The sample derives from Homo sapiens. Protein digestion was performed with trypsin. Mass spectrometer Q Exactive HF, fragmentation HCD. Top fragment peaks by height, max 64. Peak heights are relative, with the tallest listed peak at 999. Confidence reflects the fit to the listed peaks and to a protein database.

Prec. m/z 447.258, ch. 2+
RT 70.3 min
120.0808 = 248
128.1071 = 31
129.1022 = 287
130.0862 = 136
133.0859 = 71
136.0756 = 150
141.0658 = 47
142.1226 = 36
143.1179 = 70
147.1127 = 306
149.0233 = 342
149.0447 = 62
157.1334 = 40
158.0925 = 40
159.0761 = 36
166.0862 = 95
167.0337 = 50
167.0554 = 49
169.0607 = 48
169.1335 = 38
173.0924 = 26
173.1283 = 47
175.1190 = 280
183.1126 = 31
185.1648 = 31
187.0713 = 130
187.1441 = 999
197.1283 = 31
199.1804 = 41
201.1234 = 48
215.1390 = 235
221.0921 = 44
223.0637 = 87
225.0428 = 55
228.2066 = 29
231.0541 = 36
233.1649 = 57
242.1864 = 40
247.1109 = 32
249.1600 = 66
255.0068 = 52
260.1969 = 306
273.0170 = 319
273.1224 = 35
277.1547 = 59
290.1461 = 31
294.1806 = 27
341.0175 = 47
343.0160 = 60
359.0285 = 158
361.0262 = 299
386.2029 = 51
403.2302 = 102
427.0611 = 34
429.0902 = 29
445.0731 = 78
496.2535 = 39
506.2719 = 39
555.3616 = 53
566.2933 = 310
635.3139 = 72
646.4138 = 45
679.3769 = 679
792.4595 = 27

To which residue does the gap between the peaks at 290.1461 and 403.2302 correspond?
The gap is 113.0841, which matches leucine or isoleucine (L/I), residue mass 113.0841.

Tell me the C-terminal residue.
R, that is, arginine.

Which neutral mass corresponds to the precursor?
Neutral mass = 2 × (m/z − 1.00728) = 892.501 Da.

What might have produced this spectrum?
TIIYLDR
Chance of being right: 99%

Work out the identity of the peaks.
mz,ion
175.12,y1
290.15,y2
403.23,y3
566.29,y4
679.38,y5
792.46,y6
215.14,b2
158.09,y1-17
273.12,y2-17
386.20,y3-17
197.13,b2-18
187.14,a2
136.08,Imm-Y

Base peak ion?
The ion a2 accounts for m/z 187.1441: the first 2 residues (TI), charge 1+, minus CO.